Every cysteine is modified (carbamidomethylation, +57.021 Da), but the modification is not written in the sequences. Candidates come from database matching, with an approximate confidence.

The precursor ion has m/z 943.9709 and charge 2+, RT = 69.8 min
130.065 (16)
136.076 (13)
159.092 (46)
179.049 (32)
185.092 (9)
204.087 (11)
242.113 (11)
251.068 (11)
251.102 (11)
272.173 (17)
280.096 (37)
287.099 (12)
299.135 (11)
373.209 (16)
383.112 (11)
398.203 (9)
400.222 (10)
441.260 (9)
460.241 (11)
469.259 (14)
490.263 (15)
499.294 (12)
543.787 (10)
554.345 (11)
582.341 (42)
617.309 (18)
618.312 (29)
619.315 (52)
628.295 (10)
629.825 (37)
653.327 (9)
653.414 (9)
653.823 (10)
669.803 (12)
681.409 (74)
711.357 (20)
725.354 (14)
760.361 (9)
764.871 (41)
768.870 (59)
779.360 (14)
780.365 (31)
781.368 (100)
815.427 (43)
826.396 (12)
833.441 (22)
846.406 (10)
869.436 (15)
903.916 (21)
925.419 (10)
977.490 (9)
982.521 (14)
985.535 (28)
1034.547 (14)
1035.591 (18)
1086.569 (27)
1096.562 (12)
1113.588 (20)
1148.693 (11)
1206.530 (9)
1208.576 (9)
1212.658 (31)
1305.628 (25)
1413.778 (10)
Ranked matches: {"FALHLVPSGILNEDTTC": 0.90}
Mods: only the fixed ones
Monoisotopic mass: 1885.9244 Da
Matched intensity: 21%
Backbone bonds with an ion: 7 of 16
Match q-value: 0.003
Specificity: one end was not made by the enzyme
Stretches of unproven order: F1-H4, P7-I10, N12-T15
Peak labels:
* 179.049 = y1
* 280.096 = y2
* 441.260 = a4
* 469.259 = b4
* 554.345 = a5
* 582.341 = b5
* 653.414 = a6
* 681.409 = b6
* 826.396 = y15-NH3++
* 1035.591 = b10
* 1148.693 = b11
* 1206.530 = y11

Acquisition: Recorded for this sample: organism: Arabidopsis thaliana; strain: Columbia; material: leaf apoplastic fluid; genotype: wild type; extract: Lys-C/trypsin digest. Proteins were cut into peptides with trypsin. The fragmentation method was HCD, and the measurements were made on Q Exactive.